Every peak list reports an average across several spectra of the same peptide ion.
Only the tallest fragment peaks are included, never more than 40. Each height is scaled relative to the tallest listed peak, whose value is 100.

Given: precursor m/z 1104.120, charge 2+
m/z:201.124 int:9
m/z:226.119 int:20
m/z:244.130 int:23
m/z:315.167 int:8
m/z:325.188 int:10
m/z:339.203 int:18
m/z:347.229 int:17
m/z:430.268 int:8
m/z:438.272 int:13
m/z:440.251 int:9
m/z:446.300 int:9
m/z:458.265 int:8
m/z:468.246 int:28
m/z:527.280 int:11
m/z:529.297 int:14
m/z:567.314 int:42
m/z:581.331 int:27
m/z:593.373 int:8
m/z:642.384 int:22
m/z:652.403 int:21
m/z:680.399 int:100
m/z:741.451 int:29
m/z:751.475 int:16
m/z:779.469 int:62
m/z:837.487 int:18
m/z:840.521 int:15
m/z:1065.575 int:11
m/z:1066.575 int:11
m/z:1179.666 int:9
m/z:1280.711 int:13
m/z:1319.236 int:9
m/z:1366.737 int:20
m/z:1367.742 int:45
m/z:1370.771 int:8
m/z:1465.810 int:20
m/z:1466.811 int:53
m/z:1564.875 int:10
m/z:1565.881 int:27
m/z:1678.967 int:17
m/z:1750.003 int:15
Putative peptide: KDTIALVVSTLN(deam)NPFFVSLK - 0.50; or KDTIALVVSTLNN(deam)PFFVSLK - 0.50
Positional isomers that this scan does not fully resolve.
Protein: Ribose import binding protein RbsB (rbsB, P02925); Organism: Escherichia coli
Peak assignments for the first candidate:
347.23 → y(3)
446.30 → y(4)
593.37 → y(5)
837.49 → y(7)
1066.58 → y(9)
1179.67 → y(10)
1280.71 → y(11)
1367.74 → y(12)
1466.81 → y(13)
1565.88 → y(14)
1678.97 → y(15)
1750.00 → y(16)
244.13 → b(2)
458.27 → b(4)
529.30 → b(5)
642.38 → b(6)
741.45 → b(7)
840.52 → b(8)
1370.77 → b(13)
581.33 → y(10)-H2O^2
226.12 → b(2)-H2O
440.25 → b(4)-H2O
430.27 → a(4)
201.12 → int(SL)

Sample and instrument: The specimen is from Escherichia coli. Fragmentation mode: HCD.